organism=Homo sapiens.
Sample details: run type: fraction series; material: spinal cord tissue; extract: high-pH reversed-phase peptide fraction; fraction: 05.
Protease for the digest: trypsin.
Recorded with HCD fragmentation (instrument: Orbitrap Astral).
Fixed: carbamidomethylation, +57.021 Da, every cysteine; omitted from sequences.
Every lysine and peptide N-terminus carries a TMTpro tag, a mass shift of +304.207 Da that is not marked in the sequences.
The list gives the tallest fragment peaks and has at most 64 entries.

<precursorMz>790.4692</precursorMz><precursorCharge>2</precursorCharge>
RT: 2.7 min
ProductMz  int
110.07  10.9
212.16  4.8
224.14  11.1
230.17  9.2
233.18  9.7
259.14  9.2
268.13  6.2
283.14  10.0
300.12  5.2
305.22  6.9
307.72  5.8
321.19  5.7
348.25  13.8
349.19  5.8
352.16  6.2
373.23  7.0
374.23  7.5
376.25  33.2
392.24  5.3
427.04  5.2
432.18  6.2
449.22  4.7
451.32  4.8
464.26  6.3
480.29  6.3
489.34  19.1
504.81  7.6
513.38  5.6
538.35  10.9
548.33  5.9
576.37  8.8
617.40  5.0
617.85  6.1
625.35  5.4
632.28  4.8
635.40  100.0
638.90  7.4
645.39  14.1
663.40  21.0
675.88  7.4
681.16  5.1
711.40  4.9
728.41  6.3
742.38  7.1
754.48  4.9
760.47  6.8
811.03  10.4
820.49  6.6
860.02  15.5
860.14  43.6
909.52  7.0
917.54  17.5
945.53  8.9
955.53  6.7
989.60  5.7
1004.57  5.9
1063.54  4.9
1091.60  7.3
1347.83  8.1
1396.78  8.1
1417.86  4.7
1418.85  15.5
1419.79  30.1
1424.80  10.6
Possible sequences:
  ALSSPGQPSK	99%
Modifications: only the fixed ones
Calculated mass: 1578.9227 Da
Explained intensity: 42%
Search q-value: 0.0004
Stretches of unproven order: G6-Q7
Explained peaks: y3 = 635.40; b1 = 376.25; b4 = 663.40; b2 = 489.34; y6 = 917.54; b4-H2O = 645.39; a1 = 348.25; y2 = 538.35; int. PGQ = 283.14; b7 = 945.53; b3 = 576.37; y8 = 1091.60; y5 = 820.49; y7 = 1004.57; y3-H2O = 617.40; y1 = 451.32